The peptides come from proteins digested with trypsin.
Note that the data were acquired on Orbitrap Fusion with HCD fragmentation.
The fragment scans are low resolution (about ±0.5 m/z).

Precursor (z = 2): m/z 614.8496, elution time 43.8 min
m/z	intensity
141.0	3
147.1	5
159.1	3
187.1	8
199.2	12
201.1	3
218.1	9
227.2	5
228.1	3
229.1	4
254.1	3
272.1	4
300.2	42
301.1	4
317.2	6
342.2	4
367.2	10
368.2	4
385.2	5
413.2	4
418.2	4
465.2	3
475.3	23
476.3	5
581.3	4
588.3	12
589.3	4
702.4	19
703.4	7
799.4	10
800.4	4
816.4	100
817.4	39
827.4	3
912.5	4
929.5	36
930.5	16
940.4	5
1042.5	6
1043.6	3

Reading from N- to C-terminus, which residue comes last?
K = lysine.

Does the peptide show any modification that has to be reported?
No, none.

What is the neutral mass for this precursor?
Taking the proton mass 1.00728 off the m/z and then multiplying by 2 gives 1227.685 Da.

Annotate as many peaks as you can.
147.1 = y1 +K, 218.1 = y2 +A, 317.2 = y3 +V, 418.2 = y4 +T, 475.3 = y5 +G, 588.3 = y6 +L, 702.4 = y7 +N, 816.4 = y8 +N, 929.5 = y9 +I, 465.2 = y9²⁺, 1042.5 = y10 +L, 187.1 = b2 +AD, 300.2 = b3 +L, 413.2 = b4 +I, 201.1 = y2-NH3, 799.4 = y8-NH3, 159.1 = a2, 272.1 = a3, 385.2 = a4, 476.3 = y5+i, 589.3 = y6+i, 703.4 = y7+i, 800.4 = y8-NH3+i, 817.4 = y8+i, 930.5 = y9+i, 1043.6 = y10+i

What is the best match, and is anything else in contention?
ADLINNLGTVAK, very strong

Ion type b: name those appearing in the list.
b2, b3 and b4.